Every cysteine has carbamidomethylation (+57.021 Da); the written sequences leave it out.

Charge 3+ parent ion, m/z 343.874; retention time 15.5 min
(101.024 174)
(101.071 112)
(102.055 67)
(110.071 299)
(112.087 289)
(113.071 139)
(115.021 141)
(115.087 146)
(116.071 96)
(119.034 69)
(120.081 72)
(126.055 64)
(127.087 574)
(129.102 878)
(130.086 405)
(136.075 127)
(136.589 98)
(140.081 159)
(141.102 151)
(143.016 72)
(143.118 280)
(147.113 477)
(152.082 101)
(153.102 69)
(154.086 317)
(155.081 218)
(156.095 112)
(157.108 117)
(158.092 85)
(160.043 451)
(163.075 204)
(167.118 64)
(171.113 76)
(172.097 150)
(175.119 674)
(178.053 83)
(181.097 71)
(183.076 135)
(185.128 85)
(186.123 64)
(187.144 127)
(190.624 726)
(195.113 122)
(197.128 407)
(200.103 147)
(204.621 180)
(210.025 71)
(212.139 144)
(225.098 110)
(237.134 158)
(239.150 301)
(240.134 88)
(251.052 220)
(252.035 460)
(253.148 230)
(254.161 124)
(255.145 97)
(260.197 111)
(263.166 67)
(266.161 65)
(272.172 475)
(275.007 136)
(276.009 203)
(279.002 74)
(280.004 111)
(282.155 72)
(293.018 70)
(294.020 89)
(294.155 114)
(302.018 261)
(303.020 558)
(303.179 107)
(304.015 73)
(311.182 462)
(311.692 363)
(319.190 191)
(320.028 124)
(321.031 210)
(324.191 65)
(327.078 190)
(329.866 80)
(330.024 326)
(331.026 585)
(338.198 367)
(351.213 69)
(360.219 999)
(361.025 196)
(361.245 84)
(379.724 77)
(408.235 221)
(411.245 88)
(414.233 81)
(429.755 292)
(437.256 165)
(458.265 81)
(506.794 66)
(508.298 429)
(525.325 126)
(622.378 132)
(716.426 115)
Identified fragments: y1 at 175.119; y2 at 272.172; y2++ at 136.589; y4 at 525.325; y4++ at 263.166; y5 at 622.378; y5++ at 311.692; y6++ at 360.219; b2 at 155.081; b3 at 311.182; b3++ at 156.095; b4 at 408.235; b4++ at 204.621; b5++ at 253.148; b7++ at 379.724; y1-H2O at 157.108; y1-NH3 at 158.092; y2-H2O at 254.161; y2-NH3 at 255.145; y3-NH3 at 411.245; y4-NH3 at 508.298; y5-NH3++ at 303.179; y7-NH3++ at 429.755; b3-NH3 at 294.155; a2 at 127.087; parent-NH3+++ at 338.198; internal PRP at 351.213; Imm-R-NH3 at 112.087
Potential peptides:
1. GPRPPPRPR (98%)
Molecular formula: C45H76N18O10
Monoisotopic mass: 1028.5992 Da
Bond coverage: 6 of 8
Observed mass: 1028.600 Da

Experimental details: The analysed material came from Macrostomum lignano. Experimental condition: strain: DV1; material: adhesive footprints. Digestion protease: trypsin. Acquisition: HCD on Q Exactive.